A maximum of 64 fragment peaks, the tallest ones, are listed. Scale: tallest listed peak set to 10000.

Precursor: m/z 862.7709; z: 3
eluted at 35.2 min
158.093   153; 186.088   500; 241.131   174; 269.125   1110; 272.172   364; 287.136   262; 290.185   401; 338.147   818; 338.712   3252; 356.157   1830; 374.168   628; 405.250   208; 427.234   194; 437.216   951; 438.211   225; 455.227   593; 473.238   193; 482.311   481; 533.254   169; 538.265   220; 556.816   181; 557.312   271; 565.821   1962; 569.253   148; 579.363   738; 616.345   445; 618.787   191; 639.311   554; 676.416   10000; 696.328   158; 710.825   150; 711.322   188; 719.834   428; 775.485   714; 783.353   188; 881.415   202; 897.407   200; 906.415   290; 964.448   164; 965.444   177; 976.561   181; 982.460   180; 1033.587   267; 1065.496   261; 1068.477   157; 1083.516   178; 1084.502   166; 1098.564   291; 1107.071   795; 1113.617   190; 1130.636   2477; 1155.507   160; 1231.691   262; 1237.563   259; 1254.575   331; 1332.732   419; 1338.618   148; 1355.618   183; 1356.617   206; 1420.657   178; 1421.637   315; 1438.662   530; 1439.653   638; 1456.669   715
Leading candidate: NATSPPAGSNGNSVTTPGNSVPPPLPR
Posterior probability: 99%
Competing matches: none close
PTMs: none | Formula: C109H176N34O39 | Mass error: +2.9 ppm | Bonds covered: 18 of 26 | Protein: WD repeat-containing protein 20 (WDR20, Q8TBZ3) | Stretches of unproven order: N1-A2, P5-A7, S9-N10, G11-N12, N19-S20, P24-L25, P26-R27
Identified fragments: 158.09 (a2+), 186.09 (b2+), 269.13 (b3-H2O+), 272.17 (y2+), 287.14 (b3+), 290.19 (y5++), 338.71 (y6++), 356.16 (b4-H2O+), 374.17 (b4+), 405.25 (PPPL internal), 455.23 (PGNSV internal), 482.31 (y4+), 556.82 (y11-H2O++), 557.31 (y11-NH3++), 565.82 (y11++), 579.36 (y5+), 616.35 (y12++), 639.31 (b7+), 676.42 (y6+), 696.33 (b8+), 775.49 (y7+), 897.41 (b10+), 976.56 (y9+), 1033.59 (y10+), 1068.48 (b12+), 1098.56 (y23-NH3++), 1107.07 (y23++), 1113.62 (y11-NH3+), 1130.64 (y11+), 1155.51 (b13+), 1231.69 (y12+), 1254.58 (b14+), 1332.73 (y13+), 1355.62 (b15+), 1356.62 (b15+ isotope), 1438.66 (b16-H2O+), 1439.65 (b16-NH3+), 1456.67 (b16+)

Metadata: Material from Homo sapiens was analysed. How were the ions fragmented? By HCD.